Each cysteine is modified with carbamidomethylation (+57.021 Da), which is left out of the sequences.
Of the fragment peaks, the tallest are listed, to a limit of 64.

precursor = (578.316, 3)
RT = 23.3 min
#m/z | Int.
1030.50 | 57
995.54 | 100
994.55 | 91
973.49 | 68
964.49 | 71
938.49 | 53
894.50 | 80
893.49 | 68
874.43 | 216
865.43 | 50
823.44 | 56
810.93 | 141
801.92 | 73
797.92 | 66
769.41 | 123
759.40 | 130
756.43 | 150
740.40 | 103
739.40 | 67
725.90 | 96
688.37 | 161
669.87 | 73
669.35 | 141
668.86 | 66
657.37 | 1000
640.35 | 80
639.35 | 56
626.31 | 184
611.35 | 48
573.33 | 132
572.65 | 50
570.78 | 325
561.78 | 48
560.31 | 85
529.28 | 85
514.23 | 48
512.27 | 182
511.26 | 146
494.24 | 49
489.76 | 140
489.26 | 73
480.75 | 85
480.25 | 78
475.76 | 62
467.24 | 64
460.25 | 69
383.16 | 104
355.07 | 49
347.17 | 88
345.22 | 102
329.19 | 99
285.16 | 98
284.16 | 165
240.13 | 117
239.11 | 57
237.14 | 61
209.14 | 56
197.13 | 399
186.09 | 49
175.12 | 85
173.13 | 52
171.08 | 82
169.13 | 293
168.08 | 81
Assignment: (+26)-IGSLDNITHVPGGGNKK
Reliability: very likely, 85%
Modifications: an acetaldehyde adduct on the N-terminus; Calculated mass: 1731.9268 Da; Cleavages seen: 10 of 16; Protein: Microtubule-associated protein tau (MAPT, P10636); Position in protein: 671-687; Protein's organism: Homo sapiens; Measured neutral mass: 1731.926 Da
Ion assignments: 657.37: y7; 197.13: b2; 169.13: a2; 626.31: b6; 512.27: b5; 284.16: b3; 756.43: y8; 511.26: int PGGGNK; 995.54: y10 iso1; 329.19: y7^2+; 994.55: y10; 480.75: b9-H2O^2+ iso1; 560.31: y6; 480.25: b9-H2O^2+; 489.26: b9^2+; 893.49: y9; 739.40: b7; 668.86: y13^2+; 237.14: int HV; 239.11: int TH; 209.14: int HV-CO

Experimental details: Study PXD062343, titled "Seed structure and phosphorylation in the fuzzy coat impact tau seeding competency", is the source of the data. Material from Homo sapiens was analysed. Recorded for this sample: treatment: GSK3 beta + SAPK4 (MAPK13) + CK1 delta kinases. Digestion: trypsin. Measured on Orbitrap Exploris 480 (HCD).